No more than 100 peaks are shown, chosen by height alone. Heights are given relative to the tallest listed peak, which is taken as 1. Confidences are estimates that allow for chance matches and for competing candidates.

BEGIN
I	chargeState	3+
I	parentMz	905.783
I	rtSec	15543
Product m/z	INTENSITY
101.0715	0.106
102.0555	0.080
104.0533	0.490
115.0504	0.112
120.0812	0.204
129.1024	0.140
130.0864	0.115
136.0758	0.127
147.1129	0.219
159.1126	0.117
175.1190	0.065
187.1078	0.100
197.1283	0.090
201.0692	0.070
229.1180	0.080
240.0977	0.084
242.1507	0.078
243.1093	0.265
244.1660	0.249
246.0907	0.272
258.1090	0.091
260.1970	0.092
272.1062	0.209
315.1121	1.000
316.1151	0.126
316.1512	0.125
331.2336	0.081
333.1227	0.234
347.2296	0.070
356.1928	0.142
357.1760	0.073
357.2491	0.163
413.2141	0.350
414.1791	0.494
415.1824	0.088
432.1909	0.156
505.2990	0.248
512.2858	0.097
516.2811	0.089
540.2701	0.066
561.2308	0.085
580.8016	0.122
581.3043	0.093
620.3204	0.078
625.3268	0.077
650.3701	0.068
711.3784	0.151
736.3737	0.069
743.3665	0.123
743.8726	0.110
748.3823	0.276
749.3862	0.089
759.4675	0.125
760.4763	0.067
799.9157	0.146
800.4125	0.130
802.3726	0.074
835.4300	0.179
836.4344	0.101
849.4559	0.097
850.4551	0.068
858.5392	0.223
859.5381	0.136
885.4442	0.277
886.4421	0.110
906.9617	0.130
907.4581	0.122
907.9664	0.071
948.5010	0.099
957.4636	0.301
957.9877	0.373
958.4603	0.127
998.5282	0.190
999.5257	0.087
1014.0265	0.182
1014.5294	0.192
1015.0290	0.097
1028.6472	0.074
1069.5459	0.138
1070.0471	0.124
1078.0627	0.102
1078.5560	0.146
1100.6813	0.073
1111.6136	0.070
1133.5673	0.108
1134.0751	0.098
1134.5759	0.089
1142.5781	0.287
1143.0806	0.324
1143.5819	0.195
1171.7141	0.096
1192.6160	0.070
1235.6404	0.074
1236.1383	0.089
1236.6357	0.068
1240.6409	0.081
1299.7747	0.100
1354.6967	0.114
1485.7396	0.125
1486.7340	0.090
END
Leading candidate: [+43.0058]-AMSVEQLTDVLMNEILHGADGTSIK
Estimated probability: 99%
Mods: carbamylation on the N-terminus
Formula: C114H191N31O41S2
Source protein: N-acetyltaurine hydrolase (PTER, Q96BW5)
Precursor neutral mass: 2714.327 Da
Residues whose order the peaks leave open: T8-D9, G18-A19, G21-T22
Annotated peaks:
imm Q 101.0715
imm E 102.0555
imm M 104.0533
b1 115.0504
y1-H2O 129.1024
y1-NH3 130.0864
y1 147.1129
internal-SV-CO 159.1126
internal-SV 187.1078
internal-VE 229.1180
internal-EQ-H2O 240.0977
internal-QL 242.1507
b2 246.0907
internal-EQ 258.1090
y2 260.1970
b3-H2O 315.1121
b3-H2O M+1 316.1151
internal-SVE 316.1512
b3 333.1227
y3 347.2296
internal-VEQ 357.1760
b4-H2O 414.1791
b4-H2O M+1 415.1824
b4 432.1909
y5 505.2990
b5 561.2308
y6 620.3204
y14²⁺ 743.3665
y14²⁺ M+1 743.8726
y8 748.3823
y8 M+1 749.3862
y15²⁺ 799.9157
y15²⁺ M+1 800.4125
b7 802.3726
y16²⁺ 849.4559
y9 885.4442
y9 M+1 886.4421
y10 998.5282
y10 M+1 999.5257
y19²⁺ 1014.0265
y19²⁺ M+1 1014.5294
y19²⁺ M+2 1015.0290
y20-NH3²⁺ 1069.5459
y20-NH3²⁺ M+1 1070.0471
y20²⁺ 1078.0627
y20²⁺ M+1 1078.5560
y11 1111.6136
y21-H2O²⁺ 1133.5673
y21-H2O²⁺ M+1 1134.0751
y21-H2O²⁺ M+2 1134.5759
y21²⁺ 1142.5781
y21²⁺ M+1 1143.0806
y21²⁺ M+2 1143.5819
y23²⁺ 1235.6404
y23²⁺ M+1 1236.1383
y23²⁺ M+2 1236.6357
y12 1240.6409
y13 1354.6967
y14 1485.7396
y14 M+1 1486.7340

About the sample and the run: The sample comes from Homo sapiens. Recorded for this sample: material: cell line; strain: SNU119. Protein digestion was performed with trypsin. Precursors were fragmented using HCD.